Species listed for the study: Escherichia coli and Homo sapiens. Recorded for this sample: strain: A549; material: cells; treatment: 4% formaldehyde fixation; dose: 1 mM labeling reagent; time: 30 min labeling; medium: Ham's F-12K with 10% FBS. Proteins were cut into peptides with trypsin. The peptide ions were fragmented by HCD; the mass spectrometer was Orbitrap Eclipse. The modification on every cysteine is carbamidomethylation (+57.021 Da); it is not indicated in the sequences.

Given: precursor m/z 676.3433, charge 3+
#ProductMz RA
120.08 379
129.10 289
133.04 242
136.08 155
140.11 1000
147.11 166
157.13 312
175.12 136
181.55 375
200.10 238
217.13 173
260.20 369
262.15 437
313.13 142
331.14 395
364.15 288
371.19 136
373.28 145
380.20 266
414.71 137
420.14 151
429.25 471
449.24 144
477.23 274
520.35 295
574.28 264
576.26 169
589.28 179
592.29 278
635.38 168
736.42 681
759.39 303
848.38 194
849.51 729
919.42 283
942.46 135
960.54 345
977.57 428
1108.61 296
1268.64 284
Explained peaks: [(849.51, "y7"), (736.42, "y6"), (429.25, "int(PFK[Propionyl])"), (977.57, "y8"), (331.14, "b3"), (120.08, "imm(F)"), (260.20, "y2"), (960.54, "y8-NH3"), (759.39, "b6"), (1108.61, "y9"), (520.35, "y4"), (129.10, "y1-H2O"), (364.15, "int(TDF)"), (1268.64, "y10"), (919.42, "b7"), (477.23, "int(LTDF)"), (380.20, "b6++"), (133.04, "imm(C(cam))"), (200.10, "b2"), (848.38, "int(PFK[Propionyl]CMQ)"), (589.28, "int(PFK[Propionyl]C)"), (635.38, "y5"), (147.11, "y1"), (420.14, "int(CMQ)"), (373.28, "y3"), (313.13, "b3-H2O"), (371.19, "b6-H2O++")]
First choice: QAMPFK[Propionyl]CMQLTDFILK
Probability: 0.90
Mods: propionylation on K6
Calculated monoisotopic mass: 2026.0090 Da
Error: -0.5 ppm
Matched intensity: 69%
Backbone bonds with an ion: 12 of 15
From protein: Large ribosomal subunit protein eL14 (RPL14, P50914)
Location: 48-63
Precursor neutral mass: 2026.008 Da
Order not fixed by the main ion series: Q1-A2, P4-K6